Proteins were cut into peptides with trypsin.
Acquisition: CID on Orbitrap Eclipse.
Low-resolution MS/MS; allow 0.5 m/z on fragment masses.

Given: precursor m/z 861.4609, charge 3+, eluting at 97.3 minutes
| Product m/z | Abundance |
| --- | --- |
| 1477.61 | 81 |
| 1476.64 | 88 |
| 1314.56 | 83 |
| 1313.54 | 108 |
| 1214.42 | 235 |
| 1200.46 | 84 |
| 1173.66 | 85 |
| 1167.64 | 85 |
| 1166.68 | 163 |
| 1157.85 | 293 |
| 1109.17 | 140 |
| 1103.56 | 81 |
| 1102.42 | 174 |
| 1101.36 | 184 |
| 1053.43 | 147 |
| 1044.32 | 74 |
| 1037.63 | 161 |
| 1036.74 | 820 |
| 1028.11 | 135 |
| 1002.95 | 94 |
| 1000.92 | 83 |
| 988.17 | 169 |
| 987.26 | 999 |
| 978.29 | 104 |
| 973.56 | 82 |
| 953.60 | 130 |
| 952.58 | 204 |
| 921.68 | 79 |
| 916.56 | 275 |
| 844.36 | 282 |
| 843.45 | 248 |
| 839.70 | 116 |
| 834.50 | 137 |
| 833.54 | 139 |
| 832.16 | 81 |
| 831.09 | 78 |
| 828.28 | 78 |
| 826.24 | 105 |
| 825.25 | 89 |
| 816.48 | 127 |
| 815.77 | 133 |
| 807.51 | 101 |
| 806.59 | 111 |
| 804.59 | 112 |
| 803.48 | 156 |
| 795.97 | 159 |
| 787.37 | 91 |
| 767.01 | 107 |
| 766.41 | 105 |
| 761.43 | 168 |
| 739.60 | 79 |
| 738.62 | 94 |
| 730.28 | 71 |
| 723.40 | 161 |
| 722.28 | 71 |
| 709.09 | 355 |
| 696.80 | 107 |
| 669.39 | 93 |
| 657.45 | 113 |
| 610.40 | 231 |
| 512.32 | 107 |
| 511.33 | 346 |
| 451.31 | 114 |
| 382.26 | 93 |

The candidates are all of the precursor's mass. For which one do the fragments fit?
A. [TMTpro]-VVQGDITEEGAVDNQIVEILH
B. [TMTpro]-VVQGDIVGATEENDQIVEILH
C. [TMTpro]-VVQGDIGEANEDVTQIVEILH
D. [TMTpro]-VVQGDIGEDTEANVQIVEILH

[TMTpro]-VVQGDIGEANEDVTQIVEILH, listed as C. For the b and y ions, the match counts are 7 for A, 8 for B, 12 for C and 9 for D.

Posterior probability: 99%
Fragment assignments: y3 (382.26); y4 (511.33); y4 13C (512.32); y5 (610.40); b11++ (709.09); y6 (723.40); b12++ (766.41); b5 (803.48); y7-H2O (833.54); b6 (916.56); b15-H2O++ (921.68); y8 (952.58); y8 13C (953.60); b7 (973.56); b16++ (987.26); b17++ (1036.74); b18++ (1101.36); b19++ (1157.85); y10 (1166.68); y10 13C (1167.64); b9 (1173.66); b20++ (1214.42)